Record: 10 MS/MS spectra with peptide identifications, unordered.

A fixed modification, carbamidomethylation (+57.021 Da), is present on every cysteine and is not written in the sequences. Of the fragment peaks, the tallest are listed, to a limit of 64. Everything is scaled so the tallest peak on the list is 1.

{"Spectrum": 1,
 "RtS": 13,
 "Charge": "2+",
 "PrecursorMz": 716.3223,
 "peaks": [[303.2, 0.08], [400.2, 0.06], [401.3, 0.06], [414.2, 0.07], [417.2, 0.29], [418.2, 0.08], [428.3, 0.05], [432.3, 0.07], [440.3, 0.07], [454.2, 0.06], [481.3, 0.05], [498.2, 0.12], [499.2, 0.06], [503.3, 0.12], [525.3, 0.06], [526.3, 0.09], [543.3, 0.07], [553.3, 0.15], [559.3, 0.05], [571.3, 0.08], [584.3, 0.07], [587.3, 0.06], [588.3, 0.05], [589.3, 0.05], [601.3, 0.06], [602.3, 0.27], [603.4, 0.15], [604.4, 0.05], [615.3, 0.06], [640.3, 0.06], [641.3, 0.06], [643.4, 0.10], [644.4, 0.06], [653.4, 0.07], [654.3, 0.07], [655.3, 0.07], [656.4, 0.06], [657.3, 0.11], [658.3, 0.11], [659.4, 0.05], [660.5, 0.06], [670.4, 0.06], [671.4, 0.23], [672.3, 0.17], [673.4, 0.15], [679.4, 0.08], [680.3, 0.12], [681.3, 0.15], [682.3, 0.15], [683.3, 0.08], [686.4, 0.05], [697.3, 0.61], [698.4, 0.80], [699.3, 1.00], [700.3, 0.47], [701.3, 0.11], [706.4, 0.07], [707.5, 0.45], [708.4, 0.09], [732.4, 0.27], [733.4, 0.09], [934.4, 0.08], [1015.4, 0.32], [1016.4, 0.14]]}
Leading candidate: (pyro)-QDRDSDSLDKNR, 98%
Ion assignments: 400.2 y3-17, 417.2 y3, 418.2 y3 M+1, 481.3 b4-17, 498.2 b4, 525.3 y9(2+), 707.5 precursor-18(2+), 732.4 y6, 733.4 y6 M+1, 934.4 y8, 1015.4 b9, 1016.4 b9 M+1

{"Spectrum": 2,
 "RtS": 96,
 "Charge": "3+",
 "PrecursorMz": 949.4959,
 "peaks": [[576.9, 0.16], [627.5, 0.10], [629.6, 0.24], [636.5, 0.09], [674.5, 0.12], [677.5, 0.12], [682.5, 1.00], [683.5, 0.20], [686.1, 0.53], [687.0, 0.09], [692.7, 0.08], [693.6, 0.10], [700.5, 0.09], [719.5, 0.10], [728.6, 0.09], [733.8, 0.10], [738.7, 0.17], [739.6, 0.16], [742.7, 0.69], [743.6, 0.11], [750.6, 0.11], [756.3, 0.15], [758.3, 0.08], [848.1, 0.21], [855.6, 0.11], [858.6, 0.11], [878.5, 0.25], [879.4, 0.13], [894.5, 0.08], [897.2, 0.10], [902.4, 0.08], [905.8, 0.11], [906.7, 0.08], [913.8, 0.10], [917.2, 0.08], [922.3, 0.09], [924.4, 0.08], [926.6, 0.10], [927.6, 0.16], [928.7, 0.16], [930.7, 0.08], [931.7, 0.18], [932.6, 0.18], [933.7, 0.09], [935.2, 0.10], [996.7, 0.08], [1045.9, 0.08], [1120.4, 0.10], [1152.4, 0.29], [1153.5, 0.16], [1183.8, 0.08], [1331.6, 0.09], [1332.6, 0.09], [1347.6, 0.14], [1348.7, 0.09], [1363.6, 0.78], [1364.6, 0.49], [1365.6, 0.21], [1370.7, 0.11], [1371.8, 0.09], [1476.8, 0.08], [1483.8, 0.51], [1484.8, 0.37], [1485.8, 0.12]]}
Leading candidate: VQQLIHPGAEALLLPNPISVEM(ox)SAM(ox)R, 90%
Ion assignments: 576.9 y10(2+), 629.6 b12(2+), 682.5 y12(2+), 686.1 b13(2+), 719.5 b6, 738.7 y13(2+), 742.7 b14(2+), 756.3 y6, 848.1 b16(2+), 855.6 y7 or b8-18, 924.4 y8-18, 996.7 b19(2+), 1045.9 b20(2+), 1152.4 y10, 1153.5 y10 M+1, 1363.6 y12, 1364.6 y12 M+1, 1370.7 b13, 1371.8 b13 M+1, 1476.8 y13, 1483.8 b14, 1484.8 b14 M+1

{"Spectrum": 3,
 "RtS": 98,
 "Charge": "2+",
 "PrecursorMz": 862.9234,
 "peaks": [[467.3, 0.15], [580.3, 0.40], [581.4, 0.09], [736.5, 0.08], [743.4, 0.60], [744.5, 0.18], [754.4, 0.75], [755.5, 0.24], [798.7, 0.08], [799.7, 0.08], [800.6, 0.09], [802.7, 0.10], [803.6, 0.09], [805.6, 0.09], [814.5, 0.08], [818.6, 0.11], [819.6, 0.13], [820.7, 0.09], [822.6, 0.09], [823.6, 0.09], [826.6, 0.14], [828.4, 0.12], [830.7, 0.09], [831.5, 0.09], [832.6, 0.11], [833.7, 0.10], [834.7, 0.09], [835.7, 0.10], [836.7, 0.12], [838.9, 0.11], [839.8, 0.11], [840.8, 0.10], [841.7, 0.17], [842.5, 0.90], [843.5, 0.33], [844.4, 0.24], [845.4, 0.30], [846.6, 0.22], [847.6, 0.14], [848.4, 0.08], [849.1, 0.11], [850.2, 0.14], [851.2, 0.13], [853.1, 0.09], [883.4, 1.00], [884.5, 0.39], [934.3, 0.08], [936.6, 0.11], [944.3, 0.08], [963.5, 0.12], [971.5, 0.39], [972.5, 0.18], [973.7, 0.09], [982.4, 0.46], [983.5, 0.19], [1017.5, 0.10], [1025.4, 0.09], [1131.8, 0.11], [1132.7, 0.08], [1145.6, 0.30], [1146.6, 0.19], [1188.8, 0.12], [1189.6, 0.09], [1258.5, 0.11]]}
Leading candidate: (pyro)-QIEILYVEPFDGYR, 90%
Ion assignments: 467.3 b4, 580.3 b5, 581.4 b5 M+1, 743.4 b6, 744.5 b6 M+1, 754.4 y6, 755.5 y6 M+1, 842.5 b7, 843.5 b7 M+1, 883.4 y7, 884.5 y7 M+1, 971.5 b8, 972.5 b8 M+1, 982.4 y8, 983.5 y8 M+1, 1145.6 y9, 1146.6 y9 M+1, 1258.5 y10

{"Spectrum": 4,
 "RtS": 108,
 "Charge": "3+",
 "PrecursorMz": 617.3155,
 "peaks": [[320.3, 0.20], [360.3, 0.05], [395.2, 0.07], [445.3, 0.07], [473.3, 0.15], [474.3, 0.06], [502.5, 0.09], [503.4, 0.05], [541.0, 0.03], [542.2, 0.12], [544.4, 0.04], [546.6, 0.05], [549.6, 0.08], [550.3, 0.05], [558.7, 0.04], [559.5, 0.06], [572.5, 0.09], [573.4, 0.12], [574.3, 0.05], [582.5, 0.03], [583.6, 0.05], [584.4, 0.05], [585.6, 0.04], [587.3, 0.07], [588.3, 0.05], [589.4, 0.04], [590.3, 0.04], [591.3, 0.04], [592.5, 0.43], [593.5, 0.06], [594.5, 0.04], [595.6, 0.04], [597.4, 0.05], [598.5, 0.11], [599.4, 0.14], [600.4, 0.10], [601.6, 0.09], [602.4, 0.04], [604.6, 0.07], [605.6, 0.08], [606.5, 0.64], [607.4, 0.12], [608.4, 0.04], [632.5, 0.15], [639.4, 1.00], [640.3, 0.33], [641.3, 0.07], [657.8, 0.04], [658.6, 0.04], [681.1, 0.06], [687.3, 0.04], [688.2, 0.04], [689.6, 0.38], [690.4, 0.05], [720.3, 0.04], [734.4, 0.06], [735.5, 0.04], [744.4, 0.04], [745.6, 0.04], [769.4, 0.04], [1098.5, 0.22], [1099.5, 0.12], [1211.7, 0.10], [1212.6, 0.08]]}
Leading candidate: (pyro)-QTFINFLHNLPFYGR, 99%
Ion assignments: 320.3 y5(2+), 360.3 b3, 395.2 y3, 445.3 a4, 473.3 b4, 474.3 b4 M+1, 502.5 y8(2+), 542.2 y4, 587.3 b5, 606.5 b10(2+), 632.5 y10(2+), 639.4 y5, 640.3 y5 M+1, 689.6 y11(2+), 1098.5 b9, 1099.5 b9 M+1, 1211.7 b10, 1212.6 b10 M+1

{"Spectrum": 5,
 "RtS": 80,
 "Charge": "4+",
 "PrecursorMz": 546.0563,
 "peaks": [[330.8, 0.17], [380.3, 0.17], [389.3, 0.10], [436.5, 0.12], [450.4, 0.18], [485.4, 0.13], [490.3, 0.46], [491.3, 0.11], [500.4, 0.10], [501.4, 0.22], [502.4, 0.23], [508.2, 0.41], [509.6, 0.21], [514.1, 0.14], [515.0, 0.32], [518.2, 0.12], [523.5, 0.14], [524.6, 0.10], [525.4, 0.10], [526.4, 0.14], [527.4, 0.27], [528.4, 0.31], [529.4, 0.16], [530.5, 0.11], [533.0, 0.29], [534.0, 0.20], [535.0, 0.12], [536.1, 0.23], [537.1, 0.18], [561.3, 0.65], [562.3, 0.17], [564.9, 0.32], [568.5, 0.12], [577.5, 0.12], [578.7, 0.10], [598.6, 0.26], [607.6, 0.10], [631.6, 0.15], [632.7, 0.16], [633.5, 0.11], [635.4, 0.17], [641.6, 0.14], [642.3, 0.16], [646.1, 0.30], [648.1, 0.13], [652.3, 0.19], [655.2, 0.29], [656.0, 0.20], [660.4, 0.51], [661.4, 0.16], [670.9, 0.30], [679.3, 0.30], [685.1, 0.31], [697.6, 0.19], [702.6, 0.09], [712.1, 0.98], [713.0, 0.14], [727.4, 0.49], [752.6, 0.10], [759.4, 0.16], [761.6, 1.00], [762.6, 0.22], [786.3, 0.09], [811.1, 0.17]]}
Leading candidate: GAVETAEKLEAPLIVVATQGGK, 99%
Ion assignments: 389.3 y4, 450.4 b9(2+), 490.3 y5, 491.3 y5 M+1, 515.0 b10(2+), 561.3 y6, 562.3 y6 M+1, 577.5 y12(2+), 660.4 y7, 661.4 y7 M+1, 685.1 y20(3+), 712.1 b14(2+), 759.4 y8, 761.6 b15(2+), 786.3 b8, 811.1 b16(2+)

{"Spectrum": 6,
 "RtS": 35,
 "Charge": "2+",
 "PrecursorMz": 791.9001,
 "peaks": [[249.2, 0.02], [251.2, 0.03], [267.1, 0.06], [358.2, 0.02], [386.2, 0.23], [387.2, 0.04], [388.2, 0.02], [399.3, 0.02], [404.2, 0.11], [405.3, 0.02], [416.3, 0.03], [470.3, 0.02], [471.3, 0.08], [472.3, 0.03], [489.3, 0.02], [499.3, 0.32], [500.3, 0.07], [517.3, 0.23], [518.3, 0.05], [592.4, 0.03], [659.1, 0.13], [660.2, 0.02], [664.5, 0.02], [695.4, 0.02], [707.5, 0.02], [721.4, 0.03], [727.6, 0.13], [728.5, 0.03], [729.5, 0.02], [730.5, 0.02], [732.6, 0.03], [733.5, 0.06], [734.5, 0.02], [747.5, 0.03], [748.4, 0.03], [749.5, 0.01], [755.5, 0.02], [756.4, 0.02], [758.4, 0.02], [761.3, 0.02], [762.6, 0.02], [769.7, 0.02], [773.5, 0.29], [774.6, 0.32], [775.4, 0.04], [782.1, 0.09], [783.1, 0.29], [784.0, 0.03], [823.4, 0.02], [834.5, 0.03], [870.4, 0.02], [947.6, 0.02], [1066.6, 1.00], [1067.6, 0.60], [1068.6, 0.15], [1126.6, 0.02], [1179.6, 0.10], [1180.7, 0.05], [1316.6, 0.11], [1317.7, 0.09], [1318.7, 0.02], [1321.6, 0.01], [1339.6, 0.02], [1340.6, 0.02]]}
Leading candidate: EHHIPVYYTAQPK, 99%
Ion assignments: 249.2 b2-18, 267.1 b2, 386.2 b3-18, 404.2 b3, 405.3 b3 M+1, 489.3 a4, 499.3 b4-18, 500.3 b4-18 M+1, 517.3 b4, 518.3 b4 M+1, 659.1 y11(2+), 695.4 b6-18, 707.5 y6, 727.6 y12(2+), 783.1 precursor-18(2+), 1066.6 y9, 1067.6 y9 M+1, 1179.6 y10, 1180.7 y10 M+1, 1316.6 y11, 1317.7 y11 M+1, 1339.6 b11, 1340.6 b11 M+1

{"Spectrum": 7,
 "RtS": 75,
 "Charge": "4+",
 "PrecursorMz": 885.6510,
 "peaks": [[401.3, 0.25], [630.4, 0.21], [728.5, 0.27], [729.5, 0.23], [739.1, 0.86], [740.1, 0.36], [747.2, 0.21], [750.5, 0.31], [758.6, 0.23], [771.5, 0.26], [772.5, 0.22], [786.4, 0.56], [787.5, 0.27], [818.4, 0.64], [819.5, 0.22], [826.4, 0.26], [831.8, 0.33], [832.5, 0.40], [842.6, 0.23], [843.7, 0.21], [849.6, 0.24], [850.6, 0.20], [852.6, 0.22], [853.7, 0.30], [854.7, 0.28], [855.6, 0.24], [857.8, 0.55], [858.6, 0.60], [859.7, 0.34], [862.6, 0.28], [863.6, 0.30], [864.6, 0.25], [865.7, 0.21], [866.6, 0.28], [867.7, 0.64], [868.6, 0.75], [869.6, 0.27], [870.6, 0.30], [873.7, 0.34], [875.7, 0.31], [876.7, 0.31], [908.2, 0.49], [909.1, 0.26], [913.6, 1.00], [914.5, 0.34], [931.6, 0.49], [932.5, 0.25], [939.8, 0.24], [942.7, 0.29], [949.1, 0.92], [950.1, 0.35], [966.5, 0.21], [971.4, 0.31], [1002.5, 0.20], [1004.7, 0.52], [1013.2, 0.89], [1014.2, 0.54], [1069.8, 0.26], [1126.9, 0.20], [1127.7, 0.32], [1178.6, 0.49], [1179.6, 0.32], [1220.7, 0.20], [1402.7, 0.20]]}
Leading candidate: LDAATM(ox)QAPVSDADIQAYYDQHVDQFTQPER, 90%
Ion assignments: 401.3 y3, 630.4 y5, 747.2 b7, 750.5 y12(2+), 758.6 b15(2+), 818.4 b8, 819.5 b8 M+1, 857.8 b17(2+), 908.2 y23(3+), 913.6 y14(2+), 939.8 b18(2+), 949.1 y15(2+), 1002.5 y8-18, 1013.2 y16(2+), 1069.8 y17(2+) or b20-18(2+), 1126.9 y18(2+), 1402.7 b14

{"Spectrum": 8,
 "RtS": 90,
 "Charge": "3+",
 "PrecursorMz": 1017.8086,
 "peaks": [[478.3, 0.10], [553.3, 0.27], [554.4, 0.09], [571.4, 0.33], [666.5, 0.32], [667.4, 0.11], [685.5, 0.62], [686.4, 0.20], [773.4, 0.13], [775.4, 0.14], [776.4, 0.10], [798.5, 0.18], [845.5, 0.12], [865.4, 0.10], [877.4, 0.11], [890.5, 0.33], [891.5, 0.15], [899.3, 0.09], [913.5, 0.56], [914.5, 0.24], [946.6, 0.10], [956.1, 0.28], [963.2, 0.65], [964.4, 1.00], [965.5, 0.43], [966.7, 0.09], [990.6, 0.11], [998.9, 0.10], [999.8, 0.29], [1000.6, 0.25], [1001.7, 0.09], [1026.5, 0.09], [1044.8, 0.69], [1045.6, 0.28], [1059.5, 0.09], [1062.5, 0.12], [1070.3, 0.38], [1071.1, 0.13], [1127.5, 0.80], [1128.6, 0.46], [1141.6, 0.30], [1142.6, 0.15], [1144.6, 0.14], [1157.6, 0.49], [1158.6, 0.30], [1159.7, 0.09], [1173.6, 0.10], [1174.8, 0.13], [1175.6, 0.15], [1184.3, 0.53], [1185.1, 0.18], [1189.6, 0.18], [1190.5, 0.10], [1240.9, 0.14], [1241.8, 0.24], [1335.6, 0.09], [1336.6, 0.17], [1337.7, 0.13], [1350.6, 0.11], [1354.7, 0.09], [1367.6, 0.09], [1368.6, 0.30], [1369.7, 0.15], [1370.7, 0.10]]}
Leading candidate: HTSFSSAFVYPEVDDDIDIDINPADLR, 90%
Ion assignments: 553.3 y5-18, 571.4 y5, 685.5 y6, 686.4 y6 M+1, 775.4 b14-18(2+), 798.5 y7, 865.4 b8, 890.5 b16-18(2+), 899.3 b16(2+), 913.5 y8, 956.1 b17(2+), 963.2 y17(2+), 964.4 b9, 965.5 b9 M+1, 1026.5 y9, 1044.8 y18(2+), 1070.3 b19(2+), 1127.5 b10 or b20(2+), 1141.6 y10, 1142.6 y10 M+1, 1184.3 b21(2+), 1335.6 b12-18

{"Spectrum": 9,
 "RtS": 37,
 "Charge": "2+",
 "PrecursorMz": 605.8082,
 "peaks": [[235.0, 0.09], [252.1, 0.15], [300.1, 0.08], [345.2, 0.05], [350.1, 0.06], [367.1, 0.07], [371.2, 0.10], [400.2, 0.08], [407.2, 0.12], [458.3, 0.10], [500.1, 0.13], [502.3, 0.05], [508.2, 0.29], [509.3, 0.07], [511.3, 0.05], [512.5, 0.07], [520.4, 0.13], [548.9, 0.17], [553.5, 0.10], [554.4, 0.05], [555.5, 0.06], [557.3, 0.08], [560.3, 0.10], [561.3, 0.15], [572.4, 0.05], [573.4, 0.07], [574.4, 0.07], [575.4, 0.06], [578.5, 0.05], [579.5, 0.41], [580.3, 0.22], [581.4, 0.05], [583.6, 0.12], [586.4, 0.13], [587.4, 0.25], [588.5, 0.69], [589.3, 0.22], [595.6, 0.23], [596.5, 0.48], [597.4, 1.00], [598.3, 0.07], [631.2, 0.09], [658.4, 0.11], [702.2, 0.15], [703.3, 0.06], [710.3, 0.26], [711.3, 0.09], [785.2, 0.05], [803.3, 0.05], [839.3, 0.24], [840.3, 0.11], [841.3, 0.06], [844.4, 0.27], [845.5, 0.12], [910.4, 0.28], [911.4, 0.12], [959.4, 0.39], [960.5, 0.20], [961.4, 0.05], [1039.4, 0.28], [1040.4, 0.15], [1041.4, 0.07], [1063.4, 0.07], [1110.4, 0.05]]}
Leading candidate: NHDGETVLLGR, 99%
Ion assignments: 235.0 b2-17, 252.1 b2, 345.2 y3, 350.1 b3-17, 367.1 b3, 407.2 b4-17, 458.3 y4, 548.9 y10(2+), 557.3 y5, 596.5 precursor-18(2+), 658.4 y6, 844.4 y8, 845.5 y8 M+1, 959.4 y9, 960.5 y9 M+1

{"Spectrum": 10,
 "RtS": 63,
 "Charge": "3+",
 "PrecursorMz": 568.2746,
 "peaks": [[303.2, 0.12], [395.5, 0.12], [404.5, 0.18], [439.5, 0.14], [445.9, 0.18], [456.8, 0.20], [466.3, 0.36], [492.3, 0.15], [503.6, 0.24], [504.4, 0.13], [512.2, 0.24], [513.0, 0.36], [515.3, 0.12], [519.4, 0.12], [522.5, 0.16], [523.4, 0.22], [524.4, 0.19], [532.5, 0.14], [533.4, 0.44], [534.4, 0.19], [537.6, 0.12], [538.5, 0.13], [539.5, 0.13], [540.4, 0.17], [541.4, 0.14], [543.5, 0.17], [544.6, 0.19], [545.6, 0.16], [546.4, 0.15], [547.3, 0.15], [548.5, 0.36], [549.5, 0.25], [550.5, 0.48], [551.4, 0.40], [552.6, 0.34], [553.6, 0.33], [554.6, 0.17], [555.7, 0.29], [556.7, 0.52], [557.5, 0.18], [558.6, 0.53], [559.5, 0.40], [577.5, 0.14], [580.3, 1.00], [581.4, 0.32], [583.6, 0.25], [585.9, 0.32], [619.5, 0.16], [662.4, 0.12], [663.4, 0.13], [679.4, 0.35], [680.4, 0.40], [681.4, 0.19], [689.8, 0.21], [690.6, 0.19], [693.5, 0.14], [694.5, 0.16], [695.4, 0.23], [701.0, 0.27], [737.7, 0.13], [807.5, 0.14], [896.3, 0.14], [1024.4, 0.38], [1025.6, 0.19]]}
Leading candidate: FGISQFSEQVNYQR, 99%
Ion assignments: 303.2 y2, 404.5 y6(2+), 466.3 y3, 513.0 b9(2+), 533.4 b5, 534.4 b5 M+1, 580.3 y4, 581.4 y4 M+1, 585.9 y9(2+), 619.5 b11(2+), 662.4 b6-18 or y5-17, 663.4 b6-17, 679.4 y5, 680.4 b6, 681.4 b6 M+1, 693.5 y11(2+), 701.0 b12(2+), 807.5 y6, 1024.4 b9, 1025.6 b9 M+1

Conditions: Peptides were produced with trypsin as the protease. The instrument was LTQ Orbitrap Velos. MS2 resolution: low (0.5 m/z tolerance).